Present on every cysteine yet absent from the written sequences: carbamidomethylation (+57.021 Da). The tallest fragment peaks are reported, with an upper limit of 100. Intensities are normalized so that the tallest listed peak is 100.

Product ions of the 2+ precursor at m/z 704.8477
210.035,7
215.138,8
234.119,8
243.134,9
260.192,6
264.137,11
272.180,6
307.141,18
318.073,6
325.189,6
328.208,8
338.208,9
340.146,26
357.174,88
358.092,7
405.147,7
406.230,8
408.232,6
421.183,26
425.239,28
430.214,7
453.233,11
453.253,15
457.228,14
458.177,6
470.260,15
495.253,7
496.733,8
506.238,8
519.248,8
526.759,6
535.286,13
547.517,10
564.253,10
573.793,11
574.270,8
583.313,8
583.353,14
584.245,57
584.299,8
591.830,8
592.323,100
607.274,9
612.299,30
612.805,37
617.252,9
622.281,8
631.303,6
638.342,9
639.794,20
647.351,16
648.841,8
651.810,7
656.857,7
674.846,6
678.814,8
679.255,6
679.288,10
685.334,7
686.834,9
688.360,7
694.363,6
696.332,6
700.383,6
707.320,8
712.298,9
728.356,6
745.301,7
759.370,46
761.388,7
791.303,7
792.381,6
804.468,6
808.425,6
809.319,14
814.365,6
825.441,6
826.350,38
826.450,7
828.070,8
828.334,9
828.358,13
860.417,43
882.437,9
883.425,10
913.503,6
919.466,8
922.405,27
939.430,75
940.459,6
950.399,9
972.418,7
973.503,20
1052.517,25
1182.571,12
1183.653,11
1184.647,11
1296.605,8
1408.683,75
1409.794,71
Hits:
1. LNEILNQYNCK	0.98
Modifications: only the fixed ones; Chemical formula: C60H97N17O20S; Precursor error: -0.6 ppm; Backbone bonds with an ion: 7 of 10; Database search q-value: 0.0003; Protein: SET domain-containing protein 3 (SET3, P36124); Residues: 533-543; Order not fixed by the main ion series: L1-E3, C10-K11
Fragment ions:
y2 +CK 307.141
y3 +N 421.183
y4 +Y 584.245
y5 +Q 712.298
y6 +N 826.350
y7 +L 939.430
y8 +I 1052.517
y8++ 526.759
b3 +LNE 357.174
b4 +I 470.260
b7 +LNQ 825.441
y6-NH3 809.319
y7-NH3 922.405
y10-NH3++ 639.794
b3-NH3 340.146
b4-NH3 453.233
precursor-NH3++ 696.332
precursor 1408.683
internal LNQY 519.248

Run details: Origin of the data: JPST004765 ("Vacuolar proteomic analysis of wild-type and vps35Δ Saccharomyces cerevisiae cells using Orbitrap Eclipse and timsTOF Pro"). The sample comes from Saccharomyces cerevisiae. The sample: strain: BY4741; material: isolated vacuoles; genotype: vps35 deletion; time: stationary phase. The protein sample was treated with trypsin for digestion.